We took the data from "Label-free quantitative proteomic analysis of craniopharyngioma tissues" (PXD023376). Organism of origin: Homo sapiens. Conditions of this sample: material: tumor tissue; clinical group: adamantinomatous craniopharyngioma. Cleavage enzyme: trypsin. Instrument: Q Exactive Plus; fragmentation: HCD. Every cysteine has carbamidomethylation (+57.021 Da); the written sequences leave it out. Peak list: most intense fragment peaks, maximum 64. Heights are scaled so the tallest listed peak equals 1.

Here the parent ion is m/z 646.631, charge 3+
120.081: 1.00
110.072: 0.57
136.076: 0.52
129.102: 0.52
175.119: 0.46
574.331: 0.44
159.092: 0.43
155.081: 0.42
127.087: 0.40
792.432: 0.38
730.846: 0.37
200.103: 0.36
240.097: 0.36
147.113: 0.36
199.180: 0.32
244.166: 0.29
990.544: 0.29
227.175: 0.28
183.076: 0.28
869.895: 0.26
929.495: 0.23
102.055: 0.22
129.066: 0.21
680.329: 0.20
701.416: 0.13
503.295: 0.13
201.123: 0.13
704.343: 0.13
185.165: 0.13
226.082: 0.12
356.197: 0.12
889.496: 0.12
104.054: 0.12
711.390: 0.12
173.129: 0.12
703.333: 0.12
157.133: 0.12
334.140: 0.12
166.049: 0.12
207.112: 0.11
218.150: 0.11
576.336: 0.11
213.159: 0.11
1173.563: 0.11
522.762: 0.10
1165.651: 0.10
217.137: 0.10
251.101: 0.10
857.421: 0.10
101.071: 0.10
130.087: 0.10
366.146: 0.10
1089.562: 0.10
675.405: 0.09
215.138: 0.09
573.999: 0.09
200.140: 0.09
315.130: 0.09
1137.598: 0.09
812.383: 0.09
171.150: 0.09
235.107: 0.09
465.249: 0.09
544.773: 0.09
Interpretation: AQDYTWEN(deam)HGFSLVNR (confident, 98%)
Mods: deamidation on N8
Molecular formula: C86H120N24O28
Monoisotopic mass: 1936.8704 Da
Protein: Sestrin-3 (SESN3, P58005)
Species: Homo sapiens
Measured neutral mass: 1936.871 Da
Residues whose order the peaks leave open: A1-Q2, G10-N15
Fragment annotation: Imm-Q (101.07), Imm-E (102.06), Imm-H (110.07), Imm-F (120.08), Imm-Y (136.08), Imm-W (159.09), internal-SL-CO (173.13), y(1) (175.12), b(2)-NH3 (183.08), internal-LV-CO (185.17), b(2) (200.10), internal-SL (201.12), internal-FS-CO (207.11), internal-LV (213.16), internal-FS (235.11), b(3) (315.13), y(8)(2+) (465.25), y(9)(2+) (522.76), y(11)(2+) (680.33), y(12)(2+) (730.85), y(7) (792.43), y(13)(2+) (812.38), y(14)(2+) (869.90), y(8) (929.50), y(10) (1173.56)